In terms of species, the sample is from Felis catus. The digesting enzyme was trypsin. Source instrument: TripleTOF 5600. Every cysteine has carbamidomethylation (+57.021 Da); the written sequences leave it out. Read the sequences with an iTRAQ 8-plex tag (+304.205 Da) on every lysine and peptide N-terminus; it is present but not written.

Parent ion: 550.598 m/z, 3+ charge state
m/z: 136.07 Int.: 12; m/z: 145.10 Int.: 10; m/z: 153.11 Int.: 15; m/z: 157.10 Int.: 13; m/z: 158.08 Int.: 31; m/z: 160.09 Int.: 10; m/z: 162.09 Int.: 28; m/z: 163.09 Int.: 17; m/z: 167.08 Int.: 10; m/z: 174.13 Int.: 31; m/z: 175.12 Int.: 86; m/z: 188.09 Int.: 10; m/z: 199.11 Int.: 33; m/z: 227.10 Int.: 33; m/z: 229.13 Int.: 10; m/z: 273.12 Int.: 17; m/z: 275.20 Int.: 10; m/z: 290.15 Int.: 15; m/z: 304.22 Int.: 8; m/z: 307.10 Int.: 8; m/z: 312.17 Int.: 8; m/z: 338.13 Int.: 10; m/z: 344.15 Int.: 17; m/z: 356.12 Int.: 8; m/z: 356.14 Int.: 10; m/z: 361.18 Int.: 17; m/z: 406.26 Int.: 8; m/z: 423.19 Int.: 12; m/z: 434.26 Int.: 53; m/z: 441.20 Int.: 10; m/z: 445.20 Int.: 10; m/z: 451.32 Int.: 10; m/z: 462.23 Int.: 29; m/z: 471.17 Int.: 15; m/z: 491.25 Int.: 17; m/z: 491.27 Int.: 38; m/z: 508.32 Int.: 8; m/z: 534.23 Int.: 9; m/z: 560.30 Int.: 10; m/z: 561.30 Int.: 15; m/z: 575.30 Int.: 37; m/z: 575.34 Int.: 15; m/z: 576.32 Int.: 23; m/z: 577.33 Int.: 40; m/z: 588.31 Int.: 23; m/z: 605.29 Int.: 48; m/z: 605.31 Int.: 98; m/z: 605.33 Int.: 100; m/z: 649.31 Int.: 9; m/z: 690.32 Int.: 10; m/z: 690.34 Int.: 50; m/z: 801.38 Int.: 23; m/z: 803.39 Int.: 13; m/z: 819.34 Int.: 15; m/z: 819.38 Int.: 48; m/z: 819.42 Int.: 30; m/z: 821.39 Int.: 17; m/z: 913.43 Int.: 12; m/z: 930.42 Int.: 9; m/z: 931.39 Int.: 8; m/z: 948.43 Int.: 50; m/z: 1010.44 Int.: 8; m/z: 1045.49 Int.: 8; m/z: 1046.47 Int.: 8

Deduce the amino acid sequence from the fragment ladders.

The precursor m/z of 550.598 at charge 3+ translates to a neutral mass of 1648.772 Da.

Reading the y ions from the C-terminus, with water plus a proton (19.018) as the start:
y1 175.12: +156.10 = R
y2 290.15: +115.03 = D
y3 361.18: +71.03 = A
y4 462.23: +101.05 = T
y6 690.34: +228.11 = a gap, perhaps D + L/I, or E + V, or M + P
y7 819.38: +129.04 = E
y8 948.43: +129.05 = E
y9 1045.49: +97.06 = P
Difference between MH+ and the last y ion: 604.29 = a stretch of undetermined residues

b series | from N-terminus | start H+ (1.007):
b1 434.26: +433.25 = E with the terminal +304.21
b2 491.27: +57.01 = G
b3 605.31: +114.04 = N

These singly charged ions give only part of the sequence: EGNPEE(228.11 Da)TADR.

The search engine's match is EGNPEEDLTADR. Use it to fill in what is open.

- DL: calculated 228.111, observed 228.11
Peptide mass: 1648.785 Da (calculated).

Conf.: 0.99
Interpreted peaks:
y1: 175.12
y2: 290.15
y3: 361.18
y4: 462.23
y6: 690.34
y7: 819.38
y8: 948.43
y9: 1045.49
b1: 434.26
b2: 491.27
b3: 605.31
y2-NH3: 273.12
y3-NH3: 344.15
y4-NH3: 445.20
y7-H2O: 801.38
y8-H2O: 930.42
y8-NH3: 931.39
a1: 406.26
a3: 577.33
internal-PE-CO: 199.11
internal-PE: 227.10
internal-PEE: 356.14
internal-PEED: 471.17